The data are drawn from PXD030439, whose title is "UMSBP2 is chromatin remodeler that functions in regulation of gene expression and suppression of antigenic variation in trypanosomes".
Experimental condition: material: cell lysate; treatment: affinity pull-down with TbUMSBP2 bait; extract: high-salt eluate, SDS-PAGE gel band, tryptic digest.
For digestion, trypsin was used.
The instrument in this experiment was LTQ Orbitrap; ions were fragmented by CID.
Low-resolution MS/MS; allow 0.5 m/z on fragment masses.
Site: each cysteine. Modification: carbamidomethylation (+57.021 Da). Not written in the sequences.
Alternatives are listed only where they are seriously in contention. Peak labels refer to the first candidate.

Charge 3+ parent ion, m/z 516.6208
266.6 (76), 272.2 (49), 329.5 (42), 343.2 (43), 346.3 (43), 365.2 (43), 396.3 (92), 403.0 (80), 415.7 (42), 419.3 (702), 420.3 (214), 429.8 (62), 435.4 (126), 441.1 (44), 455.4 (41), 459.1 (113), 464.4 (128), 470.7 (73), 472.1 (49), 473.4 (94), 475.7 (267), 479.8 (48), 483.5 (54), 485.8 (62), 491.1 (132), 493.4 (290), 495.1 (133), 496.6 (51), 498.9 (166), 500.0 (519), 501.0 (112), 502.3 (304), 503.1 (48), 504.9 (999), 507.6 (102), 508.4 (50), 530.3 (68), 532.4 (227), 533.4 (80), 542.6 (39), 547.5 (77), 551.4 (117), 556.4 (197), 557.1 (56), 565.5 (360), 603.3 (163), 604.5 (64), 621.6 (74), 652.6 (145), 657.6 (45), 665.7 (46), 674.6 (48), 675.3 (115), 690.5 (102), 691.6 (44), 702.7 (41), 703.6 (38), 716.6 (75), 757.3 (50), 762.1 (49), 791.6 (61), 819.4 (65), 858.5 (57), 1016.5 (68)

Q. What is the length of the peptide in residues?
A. Residues: 14.

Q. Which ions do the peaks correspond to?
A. y_3 +PFR = 419.3 | y_4 +L = 532.4 | y_5 +A = 603.3 | y_6 +S = 690.5 | y_7 +T = 791.6 | y_7(2+) = 396.3 | y_12(2+) = 674.6 | b_3 +VTK = 329.5 | b_8 = 858.5 | b_8(2+) = 429.8 | b_9(2+) +S = 473.4 | b_10 +A = 1016.5 | b_11(2+) +L = 565.5 | b_9-H2O(2+) = 464.4 | b_10-H2O(2+) = 500.0 | b_5-NH3 or b_11-H2O(2+) = 556.4 | y_3 M+1 = 420.3 | y_4 M+1 = 533.4 | y_6 M+1 = 691.6

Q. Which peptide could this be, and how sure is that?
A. VTKDEALTSALPFR - secure

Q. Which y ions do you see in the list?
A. y3, y4, y5, y6, y7 and y12.

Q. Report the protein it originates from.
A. SET domain-containing protein (Tb10.6k15.2470, Q38AF8), residues 87 to 100.

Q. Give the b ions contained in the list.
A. b3, b8, b9, b10 and b11.